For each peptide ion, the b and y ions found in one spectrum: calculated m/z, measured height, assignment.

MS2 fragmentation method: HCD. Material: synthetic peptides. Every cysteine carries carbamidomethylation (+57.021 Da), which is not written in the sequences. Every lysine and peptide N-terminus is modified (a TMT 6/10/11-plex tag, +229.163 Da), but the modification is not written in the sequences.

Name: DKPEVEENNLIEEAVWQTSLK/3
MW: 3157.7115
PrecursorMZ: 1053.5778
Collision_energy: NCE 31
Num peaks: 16
376.276 375 y1
489.360 125 y2
576.392 250 y3
677.440 500 y4
757.399 624 b9 2+
805.498 500 y5
813.941 874 b10 2+
870.483 624 b11 2+
935.004 375 b12 2+
991.577 874 y6
999.525 999 b13 2+
1035.044 999 b14 2+
1084.578 749 b15 2+
1090.646 375 y7
1177.618 125 b16 2+
1419.768 250 y10

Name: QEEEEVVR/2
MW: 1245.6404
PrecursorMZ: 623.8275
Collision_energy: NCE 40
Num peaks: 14
175.119 999 y1
274.187 80 y2
358.229 250 b1
373.256 280 y3
487.271 190 b2
502.298 210 y4
616.314 240 b3
631.341 160 y5
745.357 280 b4
760.384 120 y6
874.399 579 b5
889.426 120 y7
973.468 230 b6
1072.536 120 b7

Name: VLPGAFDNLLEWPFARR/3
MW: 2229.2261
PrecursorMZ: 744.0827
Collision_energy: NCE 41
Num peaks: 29
175.119 669 y1
323.693 190 y5 2+
329.239 949 b1
331.220 20 y2
402.257 30 y3
416.732 120 y6 2+
442.323 999 b2
481.254 10 y7 2+
537.796 20 y8 2+
539.375 30 b3
549.326 40 y4
594.338 20 y9 2+
596.397 490 b4
646.378 180 y5
651.359 120 y10 2+
667.434 789 b5
782.407 10 y12 2+
814.502 100 b6
832.458 100 y6
846.436 20 y14 2+
894.963 60 y15 2+
929.529 280 b7
951.505 10 y16 2+
961.500 50 y7
1043.572 260 b8
1074.584 40 y8
1156.656 40 b9
1269.740 10 b10
1301.711 10 y10

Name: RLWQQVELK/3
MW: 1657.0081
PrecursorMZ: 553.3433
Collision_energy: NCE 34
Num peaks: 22
193.639 70 b1 2+
245.184 40 y2 2+
250.181 50 b2 2+
343.221 100 b3 2+
359.239 20 y4 2+
376.276 979 y1
386.271 50 b1
407.250 250 b4 2+
471.280 769 b5 2+
489.360 999 y2
499.355 30 b2
520.814 360 b6 2+
585.335 569 b7 2+
618.402 539 y3
685.435 40 b3
717.471 200 y4
813.493 40 b4
845.529 70 y5
941.552 40 b5
1040.620 20 b6
1159.667 10 y7
1169.663 50 b7

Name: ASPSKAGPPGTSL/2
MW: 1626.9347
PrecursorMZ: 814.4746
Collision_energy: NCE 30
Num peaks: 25
219.134 20 y2
301.207 430 b1
388.239 559 b2
474.256 140 y5
500.813 280 b6 2+
528.816 70 y9 2+
529.324 669 b7 2+
571.309 789 y6
572.324 150 b4
577.850 430 b8 2+
620.859 150 y11 2+
626.377 60 b9 2+
628.330 230 y7
654.887 400 b10 2+
664.375 120 y12 2+
699.367 70 y8
705.411 999 b11 2+
748.927 729 b12 2+
929.582 140 b5
1000.619 230 b6
1056.625 80 y9
1057.641 430 b7
1143.657 20 y10
1240.710 290 y11
1327.742 210 y12

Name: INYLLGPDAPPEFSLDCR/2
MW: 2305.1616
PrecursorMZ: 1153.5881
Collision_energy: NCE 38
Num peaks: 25
175.119 110 y1
335.150 999 y2
343.254 270 b1
450.177 40 y3
457.297 420 b2
560.758 20 y9 2+
563.261 20 y4
620.361 539 b3
650.293 30 y5
733.445 460 b4
787.369 20 y14 2+
797.361 90 y6
846.529 220 b5
903.550 110 b6
926.404 10 y7
1023.456 30 y8
1115.630 120 b8
1120.509 130 y9
1186.667 40 b9
1191.546 310 y10
1306.573 10 y11
1403.626 40 y12
1460.647 80 y13
1573.732 40 y14
1686.816 10 y15

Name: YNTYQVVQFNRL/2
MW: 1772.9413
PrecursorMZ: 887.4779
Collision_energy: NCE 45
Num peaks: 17
288.203 140 y2
393.234 609 b1
402.246 110 y3
507.276 629 b2
549.314 120 y4
608.324 989 b3
677.373 80 y5
771.387 679 b4
776.441 110 y6
875.510 50 y7
899.446 999 b5
998.514 280 b6
1003.568 70 y8
1097.583 80 b7
1166.632 80 y9
1267.679 40 y10
1381.722 60 y11

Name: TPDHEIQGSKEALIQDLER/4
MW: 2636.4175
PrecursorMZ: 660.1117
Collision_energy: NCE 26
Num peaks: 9
340.682 333 b4 2+
405.203 999 b5 2+
461.745 500 b6 2+
525.775 333 b7 2+
584.649 166 b12 3+
622.344 166 b13 3+
794.449 500 y12 2+
858.478 500 y13 2+
915.020 333 y14 2+

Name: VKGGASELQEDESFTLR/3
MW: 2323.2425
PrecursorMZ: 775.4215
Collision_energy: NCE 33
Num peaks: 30
175.119 260 y1
288.203 30 y2
329.239 110 b1
343.752 80 b2 2+
389.251 40 y3
400.773 40 b4 2+
436.292 150 b5 2+
479.808 180 b6 2+
536.319 30 y4
544.329 999 b7 2+
600.871 529 b8 2+
623.351 250 y5
664.901 450 b9 2+
729.422 270 b10 2+
752.394 410 y6
786.935 619 b11 2+
851.457 290 b12 2+
867.421 240 y7
871.577 40 b5
894.973 200 b13 2+
968.507 30 b14 2+
996.463 300 y8
998.513 230 y16 2+
1075.573 140 b16 2+
1087.651 130 b7
1124.522 280 y9
1200.735 80 b8
1237.606 180 y10
1453.681 90 y12
1638.761 30 y15

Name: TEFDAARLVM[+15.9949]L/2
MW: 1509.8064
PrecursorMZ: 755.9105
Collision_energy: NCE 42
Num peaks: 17
132.102 30 y1
279.137 60 y2
324.199 30 y5 2+
331.218 250 b1
395.236 60 y7 2+
460.260 340 b2
510.769 480 b7 2+
567.311 100 b8 2+
607.329 130 b3
616.845 140 b9 2+
690.363 20 b10 2+
722.356 999 b4
789.465 40 y7
793.393 430 b5
864.430 240 b6
1020.531 10 b7
1051.560 20 y9

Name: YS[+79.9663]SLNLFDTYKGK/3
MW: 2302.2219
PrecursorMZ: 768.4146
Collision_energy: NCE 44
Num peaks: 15
376.276 500 y1
393.234 729 b1
395.781 140 y3 2+
433.297 999 y2
477.313 140 y4 2+
527.837 699 y5 2+
585.350 90 y6 2+
658.884 60 y7 2+
790.555 160 y3
874.391 90 b5
953.618 70 y4
1054.666 130 y5
1169.693 180 y6
1316.761 90 y7
1429.846 40 y8

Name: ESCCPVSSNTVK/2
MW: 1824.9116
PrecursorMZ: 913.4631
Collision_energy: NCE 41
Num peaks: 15
359.213 599 b1
376.276 999 y1
446.245 320 b2
475.344 300 y2
576.392 230 y3
606.275 400 b3
690.435 150 y4
766.306 679 b4
777.467 210 y5
863.359 130 b5
864.499 290 y6
962.427 290 b6
1049.459 160 b7
1060.620 250 y8
1250.534 150 b9

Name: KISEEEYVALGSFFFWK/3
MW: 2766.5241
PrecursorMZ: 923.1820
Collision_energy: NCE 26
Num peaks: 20
376.276 222 y1
523.318 55 b5 2+
562.355 333 y2
587.840 333 b6 2+
669.371 666 b7 2+
709.423 333 y3
718.906 777 b8 2+
754.424 999 b9 2+
810.966 278 b10 2+
839.477 222 b11 2+
856.492 333 y4
882.993 111 b12 2+
1003.560 166 y5
1030.061 55 b14 2+
1090.592 166 y6
1147.614 444 y7
1174.672 55 b6
1260.698 111 y8
1331.735 166 y9
1337.735 55 b7

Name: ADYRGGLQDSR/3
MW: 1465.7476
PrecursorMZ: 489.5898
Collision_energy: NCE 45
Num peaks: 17
175.119 290 y1
262.151 999 y2
301.207 140 b1
368.203 20 b4 2+
377.178 40 y3
416.234 579 b2
425.224 40 b6 2+
481.766 20 b7 2+
505.237 50 y4
526.268 60 y9 2+
545.796 20 b8 2+
579.298 60 b3
603.309 20 b9 2+
618.321 20 y5
675.342 70 y6
732.363 170 y7
849.442 10 b6